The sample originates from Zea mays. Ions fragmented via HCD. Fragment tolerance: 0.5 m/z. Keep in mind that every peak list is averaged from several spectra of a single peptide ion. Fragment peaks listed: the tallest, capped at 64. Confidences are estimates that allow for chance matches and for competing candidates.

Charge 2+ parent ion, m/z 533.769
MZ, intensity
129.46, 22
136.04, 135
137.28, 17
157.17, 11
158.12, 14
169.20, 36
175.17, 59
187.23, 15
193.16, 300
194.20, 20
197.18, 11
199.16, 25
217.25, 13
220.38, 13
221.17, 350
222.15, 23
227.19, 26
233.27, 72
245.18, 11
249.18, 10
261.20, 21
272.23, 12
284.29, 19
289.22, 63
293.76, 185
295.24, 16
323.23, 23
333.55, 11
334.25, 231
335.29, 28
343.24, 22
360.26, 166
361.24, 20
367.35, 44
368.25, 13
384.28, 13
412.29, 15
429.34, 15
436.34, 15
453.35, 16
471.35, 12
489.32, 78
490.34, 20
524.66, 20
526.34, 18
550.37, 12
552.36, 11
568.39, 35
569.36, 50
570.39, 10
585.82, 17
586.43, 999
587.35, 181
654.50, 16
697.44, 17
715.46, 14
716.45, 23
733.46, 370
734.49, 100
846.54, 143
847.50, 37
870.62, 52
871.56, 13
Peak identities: [(175.17, "y1 +R"), (360.26, "y4 +GGA"), (489.32, "y5 +E"), (586.43, "y6 +P"), (293.76, "y6++"), (733.46, "y7 +F"), (367.35, "y7++"), (846.54, "y8 +L"), (221.17, "b2 +GY"), (334.25, "b3 +L"), (343.24, "y4-NH3"), (568.39, "y6-H2O"), (569.36, "y6-NH3"), (716.45, "y7-NH3"), (193.16, "a2"), (136.04, "immonium Y"), (361.24, "y4 iso1"), (490.34, "y5 iso1"), (570.39, "y6-NH3 iso1"), (587.35, "y6 iso1"), (734.49, "y7 iso1"), (847.50, "y8 iso1")]
Top candidate: GYLFPEGGAR, 0.99
PTMs: none
Chemical formula: C49H71N13O14
Calculated mass: 1065.5243 Da
Explained intensity: 81%
Cleavages seen: 6 of 9
Residues whose order the peaks leave open: G1-Y2, G7-A9